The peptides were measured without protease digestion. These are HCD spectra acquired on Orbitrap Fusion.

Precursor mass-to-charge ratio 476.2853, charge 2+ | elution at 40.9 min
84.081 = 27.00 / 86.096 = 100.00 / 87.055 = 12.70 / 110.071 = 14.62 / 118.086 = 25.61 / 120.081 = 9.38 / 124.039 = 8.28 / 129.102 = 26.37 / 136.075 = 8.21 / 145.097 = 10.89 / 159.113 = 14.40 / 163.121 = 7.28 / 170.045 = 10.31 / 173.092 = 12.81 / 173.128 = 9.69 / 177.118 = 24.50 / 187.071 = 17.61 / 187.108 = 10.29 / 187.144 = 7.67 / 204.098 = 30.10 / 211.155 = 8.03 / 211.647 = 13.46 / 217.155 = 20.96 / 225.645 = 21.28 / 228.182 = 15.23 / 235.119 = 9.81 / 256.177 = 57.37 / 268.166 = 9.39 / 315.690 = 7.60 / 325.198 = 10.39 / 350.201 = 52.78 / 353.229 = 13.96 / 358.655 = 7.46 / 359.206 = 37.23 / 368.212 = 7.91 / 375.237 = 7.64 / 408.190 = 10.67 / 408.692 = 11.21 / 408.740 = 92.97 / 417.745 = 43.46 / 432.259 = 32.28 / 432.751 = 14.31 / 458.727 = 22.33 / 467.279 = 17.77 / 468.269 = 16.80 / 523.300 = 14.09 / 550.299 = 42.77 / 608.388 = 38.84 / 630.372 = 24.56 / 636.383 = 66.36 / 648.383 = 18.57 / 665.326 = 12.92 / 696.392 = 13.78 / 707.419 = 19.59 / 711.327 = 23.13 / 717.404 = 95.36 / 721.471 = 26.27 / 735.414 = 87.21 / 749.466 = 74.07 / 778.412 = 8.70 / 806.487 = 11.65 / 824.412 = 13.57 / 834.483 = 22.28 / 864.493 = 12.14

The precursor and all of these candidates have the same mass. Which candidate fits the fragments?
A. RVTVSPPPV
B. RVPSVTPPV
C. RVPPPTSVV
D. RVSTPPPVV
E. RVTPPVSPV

RVPPPTSVV, labeled C. Matched b and y ions by option: 5 for A, 6 for B, 11 for C, 8 for D and 5 for E.

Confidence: high, 99%
Matched peaks:
118.086  y1+
217.155  y2+
225.645  b4++
228.182  a2+
256.177  b2+
315.690  b6-H2O++
353.229  b3+
359.206  b7-H2O++
368.212  b7++
408.740  b8-H2O++
417.745  b8++
467.279  parent-H2O++
630.372  b6-H2O+
648.383  b6+
696.392  y7+
707.419  a7+
717.404  b7-H2O+
735.414  b7+
806.487  a8+
834.483  b8+
Probable second peptide in the scan: APRPTIINA, charge 2, m/z 476.78; its peaks: y2+ 204.098, b3+ 325.198, b5+ 523.300, b6+ 636.383, b7+ 749.466